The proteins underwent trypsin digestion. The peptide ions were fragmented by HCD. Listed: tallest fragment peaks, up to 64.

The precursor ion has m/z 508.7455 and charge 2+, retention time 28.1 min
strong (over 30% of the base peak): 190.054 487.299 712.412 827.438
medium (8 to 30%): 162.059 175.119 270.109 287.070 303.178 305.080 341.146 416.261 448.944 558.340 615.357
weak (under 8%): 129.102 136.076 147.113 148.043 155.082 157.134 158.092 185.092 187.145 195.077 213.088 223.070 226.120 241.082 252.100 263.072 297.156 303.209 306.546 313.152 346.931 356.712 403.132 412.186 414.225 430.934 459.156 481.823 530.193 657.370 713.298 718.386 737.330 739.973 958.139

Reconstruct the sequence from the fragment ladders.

The 2+ precursor at m/z 508.7455 corresponds to a neutral mass of 1015.476 Da.

y ions, from the C-terminus, starting at water plus a proton (19.018):
y1 175.119: +156.101 = R
y2 303.178: +128.059 = Q
y3 416.261: +113.083 = L/I
y4 487.299: +71.038 = A
y5 558.340: +71.041 = A
y6 615.357: +57.017 = G
y7 712.412: +97.055 = P
y8 827.438: +115.026 = D
What is left from the last y ion to MH+: 189.05 = M(+15.99) with the terminal +42.01

b ions in order from the N-terminus, measured from a proton (1.007):
b1 190.054: +189.047 = M(+15.99) with the terminal +42.01
b2 305.080: +115.026 = D
b4 459.156: +154.076 = perhaps G + P (order unknown)
b5 530.193: +71.037 = A

Peptide matched to the spectrum: [Acetyl]-M[Oxidation]DPGAALQR, computed mass 1015.476 Da. Note that the steps do not separate L from I.

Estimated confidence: near certain
Peak identities:
ion	m/z
b1	190.054
y7	712.412
y8	827.438
y4	487.299
y6	615.357
y3	416.261
b2	305.080
y2	303.178
y1	175.119
b2-H2O	287.070
y5	558.340
internal-DPG	270.109
a1	162.059
internal-DPGA	341.146
b2-CH4SO	241.082
internal-DP	213.088
internal-DP-CO	185.092
internal-PGA	226.120
b5	530.193
internal-PG	155.082
b4	459.156
y7++	356.712
internal-PGAA	297.156
y8++	414.225
y1-NH3	158.092